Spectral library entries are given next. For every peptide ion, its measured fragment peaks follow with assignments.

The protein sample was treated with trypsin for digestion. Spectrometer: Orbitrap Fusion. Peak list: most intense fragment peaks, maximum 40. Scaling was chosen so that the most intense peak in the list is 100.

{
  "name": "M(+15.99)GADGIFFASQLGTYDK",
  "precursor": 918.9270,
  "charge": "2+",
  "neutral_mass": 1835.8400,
  "peak_mz": [1276.619, 1129.551, 982.483, 911.446, 583.273, 205.064, 391.128, 533.239, 497.235, 696.357, 1446.723, 276.101, 561.236, 1561.744, 448.151, 425.204, 644.304, 479.225, 173.426, 384.152, 526.251, 262.139, 824.414, 327.130, 515.231, 543.224, 680.310, 1390.706, 1013.492, 1389.700, 212.103, 708.305, 469.239, 459.191, 313.114, 516.219, 426.202, 147.112, 1259.603, 807.389],
  "abundance": [100, 56, 50, 41, 33, 24, 24, 23, 23, 21, 18, 17, 16, 14, 14, 13, 10, 10, 10, 10, 9, 9, 9, 8, 8, 8, 8, 8, 8, 8, 7, 7, 6, 6, 6, 6, 6, 6, 6, 6],
  "ann": ["y11", "y10", "y9", "y8", "y5", "b2", "b4", "a6", "b6-CH4SO", "y6", "y13", "b3", "b6", "y14", "b5", "y3", "b7-CH4SO", "", "", "b5-CH4SO", "y4", "y2", "y7", "b4-CH4SO", "", "b6-H2O", "a7", "y12 M+1", "", "y12", "b3-CH4SO", "b7", "", "", "", "", "", "y1", "y11-NH3", "y7-NH3"]
}
How sure: 99%

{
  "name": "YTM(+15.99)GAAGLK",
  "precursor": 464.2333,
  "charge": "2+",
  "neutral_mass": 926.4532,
  "peak_mz": [428.800, 136.075, 446.811, 663.349, 237.123, 516.314, 599.352, 192.102, 260.893, 764.398, 129.102, 382.702, 410.790, 265.118, 700.398, 147.112, 242.883, 173.427, 278.903, 455.229, 388.256, 300.179, 317.218, 130.086, 350.704, 432.236, 332.178, 569.338, 459.293, 373.696, 224.872, 249.090, 393.672, 110.071, 260.197, 710.387, 746.386, 341.698, 175.119, 201.123],
  "abundance": [100, 99, 75, 62, 59, 57, 41, 39, 33, 30, 27, 27, 22, 21, 20, 19, 14, 13, 13, 12, 11, 11, 10, 9, 9, 7, 7, 7, 6, 6, 6, 5, 5, 5, 5, 5, 5, 5, 5, 4],
  "ann": ["", "immonium Y", "", "y7", "a2", "y6", "y7-CH4SO", "", "", "y8", "y1-H2O", "y8(2+)", "", "b2", "y8-CH4SO", "y1", "", "", "", "precursor-H2O(2+)", "y4", "y7-CH4SO(2+)", "y3", "y1-NH3", "y8-CH4SO(2+)", "precursor-CH4SO(2+)", "y7(2+)", "", "y5", "y8-H2O(2+)", "", "TM(+15.99) internal", "", "", "y2", "", "y8-H2O", "", "", ""]
}
How sure: 99%

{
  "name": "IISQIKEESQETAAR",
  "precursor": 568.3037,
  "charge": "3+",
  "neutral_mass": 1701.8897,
  "peak_mz": [738.868, 199.180, 1020.457, 216.098, 795.410, 574.781, 227.175, 631.323, 730.360, 1148.549, 547.284, 891.415, 418.241, 762.373, 329.180, 729.861, 686.841, 894.416, 242.186, 715.365, 317.194, 675.340, 712.345, 1261.636, 175.119, 892.431, 686.346, 286.138, 586.317, 442.265, 695.351, 558.776, 786.908, 147.113, 246.155, 215.139, 515.278, 566.270, 473.250, 1003.437],
  "abundance": [100, 42, 19, 16, 15, 14, 12, 11, 11, 10, 10, 9, 9, 8, 8, 7, 5, 5, 5, 4, 4, 4, 4, 4, 4, 3, 3, 3, 3, 3, 2, 2, 2, 2, 2, 2, 2, 2, 2, 2],
  "ann": ["y13(2+)", "a2", "y9", "SQ internal", "y14(2+)", "y10(2+)", "b2", "y11(2+)", "y13-NH3(2+)", "y10", "y5", "y8", "y4", "y7", "ISQ internal", "y13-H2O(2+)", "y12-NH3(2+)", "", "IK internal", "", "y3", "y6", "", "y11", "y1", "", "y12-H2O(2+)", "", "", "b4", "y12(2+)", "", "", "", "y2", "", "", "y10-NH3(2+)", "", "y9-NH3"]
}
How sure: 99%

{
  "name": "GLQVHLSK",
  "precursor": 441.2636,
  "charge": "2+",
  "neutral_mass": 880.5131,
  "peak_mz": [143.118, 129.102, 292.151, 561.246, 711.415, 583.357, 347.701, 754.362, 484.288, 171.113, 694.391, 159.077, 136.076, 455.706, 101.071, 455.205, 558.297, 607.294, 299.172, 234.145, 347.207, 110.071, 591.315, 476.766, 543.289, 147.113, 251.151, 433.219, 216.135, 175.119, 693.405, 365.194, 187.071, 698.304, 446.692, 350.220, 349.656, 356.210, 244.166, 407.179],
  "abundance": [100, 57, 45, 33, 33, 33, 31, 28, 27, 26, 25, 25, 25, 24, 22, 21, 18, 18, 18, 17, 15, 15, 14, 14, 13, 13, 12, 11, 10, 10, 10, 9, 9, 9, 9, 9, 9, 9, 9, 8],
  "ann": ["a2", "y1-H2O", "", "", "y6", "y5", "y6-NH3(2+)", "", "y4", "b2", "y6-NH3", "", "", "", "immonium Q", "", "", "", "b3", "y2", "y6-H2O(2+)", "immonium H", "", "", "", "y1", "HL internal", "", "y2-H2O", "", "y6-H2O", "QVH internal", "", "", "", "VHL internal", "", "y6(2+)", "", ""]
}
How sure: 99%

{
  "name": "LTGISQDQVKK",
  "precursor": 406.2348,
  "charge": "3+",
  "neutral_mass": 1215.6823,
  "peak_mz": [832.452, 143.117, 129.102, 489.777, 416.729, 501.782, 187.143, 552.307, 617.360, 142.122, 147.112, 577.310, 197.128, 215.138, 275.207, 473.270, 130.086, 152.106, 173.449, 370.540, 745.420, 175.118, 171.112, 414.246, 132.065, 353.205, 120.080, 815.428, 558.252, 159.076, 390.205, 216.097, 254.150, 136.075, 374.277, 728.389, 535.283, 169.133, 341.183, 459.183],
  "abundance": [100, 47, 45, 39, 39, 35, 35, 33, 24, 19, 19, 18, 16, 16, 14, 14, 12, 12, 11, 11, 11, 11, 11, 10, 10, 9, 9, 9, 8, 8, 8, 8, 7, 7, 7, 6, 6, 6, 6, 6],
  "ann": ["y7", "GI-CO internal", "y1-H2O", "", "y7(2+)", "y9(2+)", "a2", "y10(2+)", "y5", "", "y1", "", "b2-H2O", "b2", "y2", "y8(2+)", "y1-NH3", "", "", "", "y6", "", "GI internal", "", "", "", "", "y7-NH3", "", "TG internal", "", "SQ internal", "b3-H2O", "", "y3", "y6-NH3", "", "", "", "SQDQ internal"]
}
How sure: 99%

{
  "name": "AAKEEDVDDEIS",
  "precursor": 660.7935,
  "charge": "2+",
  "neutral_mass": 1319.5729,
  "peak_mz": [1102.454, 129.102, 632.373, 1028.537, 136.075, 571.322, 800.449, 173.453, 799.446, 219.134, 973.414, 858.387, 743.361, 400.219, 181.097, 487.211, 555.298, 607.308, 245.077, 292.130, 321.109, 652.307, 644.286, 624.975, 482.557, 762.394, 551.732, 639.321, 627.378, 812.464, 651.807, 684.411, 314.194, 1085.462, 275.106, 339.165, 960.367, 482.628, 482.378, 482.478],
  "abundance": [100, 87, 67, 55, 51, 50, 48, 45, 35, 34, 32, 28, 28, 24, 24, 22, 22, 21, 21, 21, 20, 19, 19, 18, 18, 17, 17, 16, 16, 16, 15, 15, 15, 14, 14, 14, 14, 14, 13, 13],
  "ann": ["b10", "", "", "", "", "", "", "", "", "y2", "b9", "b8", "b7", "b4", "", "b9(2+)", "", "", "", "", "", "", "b6", "", "", "", "b10(2+)", "", "", "", "", "", "", "", "", "", "", "", "", ""]
}
How sure: 99%